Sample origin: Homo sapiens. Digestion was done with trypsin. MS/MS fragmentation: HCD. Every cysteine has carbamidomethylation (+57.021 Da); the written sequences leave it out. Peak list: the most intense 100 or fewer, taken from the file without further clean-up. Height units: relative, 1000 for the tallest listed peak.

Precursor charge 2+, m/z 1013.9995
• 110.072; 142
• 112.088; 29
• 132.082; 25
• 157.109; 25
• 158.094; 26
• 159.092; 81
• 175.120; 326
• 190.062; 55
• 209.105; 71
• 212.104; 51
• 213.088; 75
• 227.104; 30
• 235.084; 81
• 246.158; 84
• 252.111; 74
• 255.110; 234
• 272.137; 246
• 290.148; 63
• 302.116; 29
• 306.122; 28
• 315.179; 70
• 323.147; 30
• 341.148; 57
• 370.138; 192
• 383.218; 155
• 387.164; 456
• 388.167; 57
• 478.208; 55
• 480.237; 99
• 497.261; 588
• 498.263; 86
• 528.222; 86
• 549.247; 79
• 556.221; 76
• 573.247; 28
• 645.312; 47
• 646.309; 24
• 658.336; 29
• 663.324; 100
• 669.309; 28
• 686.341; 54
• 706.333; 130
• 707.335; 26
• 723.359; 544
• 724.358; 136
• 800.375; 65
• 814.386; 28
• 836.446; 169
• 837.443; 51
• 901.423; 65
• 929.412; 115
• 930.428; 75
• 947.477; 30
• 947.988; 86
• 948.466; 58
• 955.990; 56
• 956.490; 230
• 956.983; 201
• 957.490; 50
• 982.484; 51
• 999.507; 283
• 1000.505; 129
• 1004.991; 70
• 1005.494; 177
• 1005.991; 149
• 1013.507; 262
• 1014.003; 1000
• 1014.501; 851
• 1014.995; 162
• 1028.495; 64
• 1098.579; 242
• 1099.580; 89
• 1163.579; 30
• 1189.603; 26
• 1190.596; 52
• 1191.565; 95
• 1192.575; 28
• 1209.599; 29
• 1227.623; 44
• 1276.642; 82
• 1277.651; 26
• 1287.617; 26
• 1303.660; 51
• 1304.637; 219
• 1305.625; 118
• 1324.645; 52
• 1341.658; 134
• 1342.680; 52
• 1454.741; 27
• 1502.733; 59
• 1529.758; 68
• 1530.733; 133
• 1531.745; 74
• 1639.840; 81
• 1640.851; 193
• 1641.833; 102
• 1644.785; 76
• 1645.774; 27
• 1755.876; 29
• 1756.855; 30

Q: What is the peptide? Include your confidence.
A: DRDWINQ(deam)VYLPENHAR
Est. probability: 99%
Not ruled out: -

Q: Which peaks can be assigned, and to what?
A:
mz,ion
1014.003,prec++
1014.501,prec++ isotope
497.261,y4
723.359,y6
387.164,b3
175.120,y1
999.507,y8
272.137,b2
1098.579,y9
255.110,b2-NH3
956.490,y15++
1304.637,b10
956.983,y15++ isotope
1640.851,y13
370.138,b3-NH3
1005.494,prec-NH3++
836.446,y7
1014.995,prec++ 2nd isotope
383.218,y3
1005.991,prec-NH3++ isotope
110.072,imm H
724.358,y6 isotope
1341.658,y11
1530.733,b12
706.333,y6-NH3
1000.505,y8 isotope
929.412,b7
480.237,y4-NH3
1191.565,b9
1099.580,y9 isotope
498.263,y4 isotope
246.158,y2
1276.642,a10
159.092,imm W
549.247,PENHA internal
556.221,b4-NH3
1644.785,b13
252.111,NH internal
1531.745,b12 isotope
209.105,HA internal
1004.991,prec-H2O++
901.423,a7
800.375,b6
1028.495,b8
1502.733,a12
388.167,b3 isotope
341.148,PEN internal
478.208,PENH internal
1324.645,y11-NH3
837.443,y7 isotope
982.484,y8-NH3
957.490,y15++ 2nd isotope
1227.623,y10
323.147,NHA internal
947.477,y15-H2O++
227.104,PE internal
302.116,DW internal
112.088,imm R-NH3
1209.599,y10-H2O
1755.876,y14
669.309,b5-NH3
1192.575,b9 isotope
573.247,b4
814.386,b13-NH3++
1454.741,y12
707.335,y6-NH3 isotope
1277.651,a10 isotope
1287.617,b10-NH3
158.094,y1-NH3
157.109,y1-H2O

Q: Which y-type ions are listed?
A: y1, y2, y3, y4, y6, y7, y8, y9, y10, y11, y12, y13, y14 and y15.

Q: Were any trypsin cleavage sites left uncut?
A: 1; cleavage was missed after R2.

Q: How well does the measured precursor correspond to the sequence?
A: The theoretical m/z is 1013.9901, which gives an error of +9.3 ppm.

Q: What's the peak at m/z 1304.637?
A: At m/z 1304.637 the ion is b10, which denotes the first 10 residues (DRDWINQVYL), charge 1+.